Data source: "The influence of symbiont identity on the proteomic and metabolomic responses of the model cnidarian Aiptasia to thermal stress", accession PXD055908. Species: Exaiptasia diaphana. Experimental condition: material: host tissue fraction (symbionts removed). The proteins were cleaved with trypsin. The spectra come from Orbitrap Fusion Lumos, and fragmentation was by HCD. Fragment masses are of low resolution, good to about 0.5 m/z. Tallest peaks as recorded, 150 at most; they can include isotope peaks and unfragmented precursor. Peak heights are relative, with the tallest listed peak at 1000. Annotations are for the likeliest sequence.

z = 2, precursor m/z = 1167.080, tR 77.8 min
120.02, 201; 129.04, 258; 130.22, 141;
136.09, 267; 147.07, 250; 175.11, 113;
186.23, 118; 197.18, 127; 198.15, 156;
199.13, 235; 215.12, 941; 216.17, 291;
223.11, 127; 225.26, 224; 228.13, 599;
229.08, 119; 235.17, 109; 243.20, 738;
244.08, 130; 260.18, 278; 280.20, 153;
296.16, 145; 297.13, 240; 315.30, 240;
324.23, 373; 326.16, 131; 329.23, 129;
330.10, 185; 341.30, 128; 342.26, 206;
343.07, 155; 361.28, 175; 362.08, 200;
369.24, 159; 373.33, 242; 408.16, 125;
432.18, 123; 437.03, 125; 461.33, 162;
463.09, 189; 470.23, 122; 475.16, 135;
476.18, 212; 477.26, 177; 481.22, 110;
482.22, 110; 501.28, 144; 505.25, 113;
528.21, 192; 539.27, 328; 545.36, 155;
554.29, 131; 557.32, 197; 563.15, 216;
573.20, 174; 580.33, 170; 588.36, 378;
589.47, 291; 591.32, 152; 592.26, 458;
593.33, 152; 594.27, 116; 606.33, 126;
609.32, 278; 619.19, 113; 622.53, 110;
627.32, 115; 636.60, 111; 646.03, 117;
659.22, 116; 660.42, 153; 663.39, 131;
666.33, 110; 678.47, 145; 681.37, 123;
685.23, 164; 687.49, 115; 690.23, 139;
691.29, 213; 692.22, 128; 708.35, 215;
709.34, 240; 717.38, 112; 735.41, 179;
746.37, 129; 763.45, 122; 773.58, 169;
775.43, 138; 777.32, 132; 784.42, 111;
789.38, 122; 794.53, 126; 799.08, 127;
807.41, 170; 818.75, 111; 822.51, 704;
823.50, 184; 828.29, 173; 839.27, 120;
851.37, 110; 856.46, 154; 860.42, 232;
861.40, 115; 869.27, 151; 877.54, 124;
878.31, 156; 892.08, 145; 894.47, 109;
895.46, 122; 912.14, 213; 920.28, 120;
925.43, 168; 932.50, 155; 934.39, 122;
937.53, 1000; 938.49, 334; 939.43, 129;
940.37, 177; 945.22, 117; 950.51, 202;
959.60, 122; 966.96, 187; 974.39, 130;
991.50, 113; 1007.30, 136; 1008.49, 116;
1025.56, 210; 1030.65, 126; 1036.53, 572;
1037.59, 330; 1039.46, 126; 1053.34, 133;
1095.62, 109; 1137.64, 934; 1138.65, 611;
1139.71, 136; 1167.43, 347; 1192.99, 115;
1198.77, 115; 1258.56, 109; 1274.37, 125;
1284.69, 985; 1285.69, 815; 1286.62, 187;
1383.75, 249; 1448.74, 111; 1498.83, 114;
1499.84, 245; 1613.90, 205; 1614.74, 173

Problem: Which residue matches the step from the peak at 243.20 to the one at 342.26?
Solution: The residue matching the gap of 99.06 is valine (V), residue mass 99.07.

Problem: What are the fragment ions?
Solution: [(147.07, "y1 +K"), (260.18, "y2 +I"), (373.33, "y3 +L"), (501.28, "y4 +Q"), (588.36, "y5 +S"), (735.41, "y6 +F"), (822.51, "y7 +S"), (937.53, "y8 +D"), (1036.53, "y9 +V"), (1137.64, "y10 +T"), (1284.69, "y11 +F"), (1383.75, "y12 +V"), (1498.83, "y13 +D"), (1613.90, "y14 +D"), (243.20, "b2 +EI"), (342.26, "b3 +V"), (470.23, "b4 +Q"), (557.32, "b5 +S"), (950.51, "b8 +YDD"), (717.38, "y6-H2O"), (324.23, "b3-H2O"), (539.27, "b5-H2O"), (215.12, "a2"), (807.41, "a7 or y14^2"), (932.50, "y16^2 or b8-H2O"), (120.02, "imm F"), (136.09, "imm Y"), (823.50, "y7+i"), (938.49, "y8+i"), (1037.59, "y9+i"), (1138.65, "y10+i"), (1285.69, "y11+i"), (1614.74, "y14+i")]

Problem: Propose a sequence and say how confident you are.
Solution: EIVQSYDDVFTVDSFSQLIK
Probability correct: 99%

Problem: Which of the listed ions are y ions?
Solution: y1, y2, y3, y4, y5, y6, y7, y8, y9, y10, y11, y12, y13 and y14.